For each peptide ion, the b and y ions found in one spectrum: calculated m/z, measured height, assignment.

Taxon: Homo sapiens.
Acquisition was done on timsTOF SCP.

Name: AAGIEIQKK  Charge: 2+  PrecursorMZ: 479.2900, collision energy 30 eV
275.208 594 y2
403.266 594 y3
442.230 789 b5
516.350 999 y4
555.314 636 b6
645.393 517 y5
683.372 419 b7
758.477 664 y6
815.499 671 y7
886.536 755 y8

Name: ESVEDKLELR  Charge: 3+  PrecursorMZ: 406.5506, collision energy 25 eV
288.203 717 y2
387.229 661 y6^2
417.246 544 y3
451.751 634 y7^2
501.285 999 y8^2
530.330 717 y4
544.801 641 y9^2
658.425 586 y5
773.452 165 y6
902.494 475 y7

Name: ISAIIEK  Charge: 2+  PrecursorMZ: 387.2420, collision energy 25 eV
272.160 519 b3
276.155 252 y2
385.245 999 b4
389.239 519 y3
502.324 217 y4
573.361 480 y5
660.393 720 y6

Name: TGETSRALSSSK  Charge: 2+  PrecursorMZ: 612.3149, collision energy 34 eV
234.145 695 y2
321.177 999 y3
408.209 742 y4
521.293 628 y5
592.330 571 y6
632.300 552 b6
703.337 285 b7
816.421 409 b8
835.463 571 y8
903.453 704 b9
936.511 390 y9
990.485 932 b10
1065.553 209 y10
1077.517 352 b11

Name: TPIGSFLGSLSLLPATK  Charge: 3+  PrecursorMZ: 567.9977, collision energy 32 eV
369.213 421 b4
416.250 999 y4
456.245 307 b5
529.334 536 y5
603.314 457 b6
642.419 397 y6
716.398 391 b7
729.451 716 y7
773.419 325 b8
842.535 523 y8
860.451 241 b9
973.535 193 b10
986.588 367 y10

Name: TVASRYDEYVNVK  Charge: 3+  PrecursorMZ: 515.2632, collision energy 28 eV
246.181 225 y2
360.224 244 y3
459.293 239 y4
636.815 652 y10^2
672.333 999 y11^2
721.867 51 y12^2
751.398 132 y6